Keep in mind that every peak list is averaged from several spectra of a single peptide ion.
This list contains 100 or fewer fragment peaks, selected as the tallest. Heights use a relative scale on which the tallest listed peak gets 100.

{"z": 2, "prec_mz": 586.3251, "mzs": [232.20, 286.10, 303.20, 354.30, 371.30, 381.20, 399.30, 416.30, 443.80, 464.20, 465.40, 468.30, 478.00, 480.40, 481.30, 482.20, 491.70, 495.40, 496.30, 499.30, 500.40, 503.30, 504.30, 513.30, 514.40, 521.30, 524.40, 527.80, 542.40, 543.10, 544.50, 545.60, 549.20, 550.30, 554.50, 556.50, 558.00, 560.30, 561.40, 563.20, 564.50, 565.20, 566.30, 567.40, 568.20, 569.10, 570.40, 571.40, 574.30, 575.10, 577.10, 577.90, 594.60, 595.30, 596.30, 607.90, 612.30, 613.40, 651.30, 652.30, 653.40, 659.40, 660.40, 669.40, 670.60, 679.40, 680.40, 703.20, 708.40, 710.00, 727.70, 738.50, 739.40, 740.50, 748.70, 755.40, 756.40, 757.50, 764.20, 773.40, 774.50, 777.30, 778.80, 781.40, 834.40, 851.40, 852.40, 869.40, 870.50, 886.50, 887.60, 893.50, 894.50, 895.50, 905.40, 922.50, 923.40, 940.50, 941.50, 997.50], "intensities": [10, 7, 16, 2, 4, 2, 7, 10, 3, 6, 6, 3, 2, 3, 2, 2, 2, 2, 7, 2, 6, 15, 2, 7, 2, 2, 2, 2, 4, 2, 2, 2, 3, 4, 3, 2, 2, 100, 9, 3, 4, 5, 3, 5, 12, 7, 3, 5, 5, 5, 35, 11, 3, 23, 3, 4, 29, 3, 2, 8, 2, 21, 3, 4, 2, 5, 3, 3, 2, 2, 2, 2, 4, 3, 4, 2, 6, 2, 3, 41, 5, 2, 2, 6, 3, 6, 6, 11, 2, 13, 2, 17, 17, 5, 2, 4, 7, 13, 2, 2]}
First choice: GDILNVGSIAGR
Chance of being right: 99%
Competing matches: -
Theoretical neutral mass: 1170.6357 Da | Organism: Schizosaccharomyces pombe | Residues whose order the peaks leave open: G1-I3
Fragment ions: 232.20 y2, 303.20 y3, 371.30 a4, 381.20 b4-H2O, 416.30 y4, 496.30 b5-NH3, 503.30 y5, 504.30 y5 iso1, 513.30 b5, 514.40 b5 iso1, 542.40 y6-H2O, 560.30 y6, 561.40 y6 iso1, 577.10 prec-H2O 2+, 595.30 b6-NH3, 596.30 b6-NH3 iso1, 612.30 b6, 613.40 b6 iso1, 651.30 b7-H2O, 652.30 b7-NH3, 653.40 b7-NH3 iso1, 659.40 y7, 660.40 y7 iso1, 669.40 b7, 670.60 b7 iso1, 739.40 b8-NH3, 740.50 b8-NH3 iso1, 755.40 y8-H2O, 773.40 y8, 774.50 y8 iso1, 869.40 b9, 870.50 b9 iso1, 886.50 y9, 887.60 y9 iso1, 922.50 b10-H2O, 940.50 b10, 941.50 b10 iso1, 997.50 b11

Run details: The sample was prepared from Schizosaccharomyces pombe. The fragments were produced by CID. Low-resolution MS/MS; allow 0.5 m/z on fragment masses.